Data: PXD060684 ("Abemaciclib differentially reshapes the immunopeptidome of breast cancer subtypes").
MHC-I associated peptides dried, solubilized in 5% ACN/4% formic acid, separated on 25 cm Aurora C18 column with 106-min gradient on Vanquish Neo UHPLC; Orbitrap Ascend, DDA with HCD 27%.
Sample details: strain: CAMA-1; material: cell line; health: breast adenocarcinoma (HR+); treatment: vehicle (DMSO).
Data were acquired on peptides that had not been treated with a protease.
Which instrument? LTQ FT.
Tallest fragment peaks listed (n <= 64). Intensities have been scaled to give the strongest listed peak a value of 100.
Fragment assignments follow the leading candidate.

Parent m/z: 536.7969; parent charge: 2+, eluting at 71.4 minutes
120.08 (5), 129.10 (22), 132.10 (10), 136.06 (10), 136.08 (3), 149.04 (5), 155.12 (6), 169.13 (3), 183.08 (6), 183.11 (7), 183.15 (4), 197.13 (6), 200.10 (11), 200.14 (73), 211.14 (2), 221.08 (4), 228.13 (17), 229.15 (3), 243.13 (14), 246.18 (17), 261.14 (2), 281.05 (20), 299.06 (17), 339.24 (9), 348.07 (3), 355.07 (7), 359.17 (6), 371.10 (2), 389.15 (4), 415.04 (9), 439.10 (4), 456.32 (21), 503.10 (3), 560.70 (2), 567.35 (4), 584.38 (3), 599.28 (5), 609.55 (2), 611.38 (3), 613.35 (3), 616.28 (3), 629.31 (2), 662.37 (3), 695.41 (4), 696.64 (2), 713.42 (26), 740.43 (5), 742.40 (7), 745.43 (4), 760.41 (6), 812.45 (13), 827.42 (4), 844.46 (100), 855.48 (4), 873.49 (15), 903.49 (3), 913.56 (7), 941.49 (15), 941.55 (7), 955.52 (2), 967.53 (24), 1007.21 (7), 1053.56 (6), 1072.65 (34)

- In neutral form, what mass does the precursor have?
  The neutral mass is 1071.579 Da, from (m/z − 1.00728) × 2.

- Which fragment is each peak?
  {"132.10": "y1", "261.14": "y2", "760.41": "y6", "873.49": "y7", "200.10": "b2", "812.45": "b7", "941.49": "b8", "243.13": "y2-H2O", "613.35": "y5-H2O", "742.40": "y6-H2O", "855.48": "y7-H2O", "183.08": "b2-NH3"}

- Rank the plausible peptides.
  QAIEKLEEI
P(correct): 98%
Looks chimeric with: NLMEQPIKV, 2+, precursor 536.30. Ions: b2 228.13, y2 246.18, b3 359.17, y4 456.32, y5 584.38, b5 616.28, y6 713.42, y7 844.46